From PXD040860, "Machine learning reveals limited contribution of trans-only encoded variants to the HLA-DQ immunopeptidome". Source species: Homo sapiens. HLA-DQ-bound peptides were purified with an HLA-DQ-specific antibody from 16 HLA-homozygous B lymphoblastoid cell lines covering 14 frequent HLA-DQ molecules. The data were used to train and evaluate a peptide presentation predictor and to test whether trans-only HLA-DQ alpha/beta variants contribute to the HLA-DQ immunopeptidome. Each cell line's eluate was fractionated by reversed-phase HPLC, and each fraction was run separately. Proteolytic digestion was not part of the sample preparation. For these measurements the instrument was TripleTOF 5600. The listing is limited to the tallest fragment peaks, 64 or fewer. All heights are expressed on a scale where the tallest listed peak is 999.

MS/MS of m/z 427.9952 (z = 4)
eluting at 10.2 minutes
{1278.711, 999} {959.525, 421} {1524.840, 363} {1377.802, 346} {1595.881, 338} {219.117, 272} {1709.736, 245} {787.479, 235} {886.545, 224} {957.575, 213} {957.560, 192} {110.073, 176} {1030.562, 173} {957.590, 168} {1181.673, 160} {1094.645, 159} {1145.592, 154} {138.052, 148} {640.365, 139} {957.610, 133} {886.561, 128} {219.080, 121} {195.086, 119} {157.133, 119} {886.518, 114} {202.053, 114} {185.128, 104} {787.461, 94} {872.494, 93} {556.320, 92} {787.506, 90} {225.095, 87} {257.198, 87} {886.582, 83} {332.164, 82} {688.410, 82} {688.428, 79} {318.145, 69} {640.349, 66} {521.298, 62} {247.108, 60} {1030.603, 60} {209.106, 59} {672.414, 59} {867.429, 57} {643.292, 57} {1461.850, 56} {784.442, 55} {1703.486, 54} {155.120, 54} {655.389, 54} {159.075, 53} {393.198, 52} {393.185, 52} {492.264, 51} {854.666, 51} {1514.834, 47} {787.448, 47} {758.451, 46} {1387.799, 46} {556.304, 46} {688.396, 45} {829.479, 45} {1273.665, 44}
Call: LAM[+15.9949]VPSHAVVARTVGGK (confident)
PTMs: oxidation on M3; Chemical formula: C74H129N23O21S; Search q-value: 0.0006; Protein: Serotransferrin (TF, Q29443); Protein positions: 266-282; Stretches of unproven order: A11-K17
Peak labels: 110.073 -> imm(H) | 157.133 -> a2 | 185.128 -> b2 | 219.080 -> internal-AM[+15.9949] | 332.164 -> b3 | 393.185 -> internal-PSHA | 688.410 -> y7 | 787.479 -> y8 | 886.545 -> y9 | 957.590 -> y10 | 1094.645 -> y11 | 1181.673 -> y12 | 1278.711 -> y13 | 1377.802 -> y14 | 1524.840 -> y15 | 1595.881 -> y16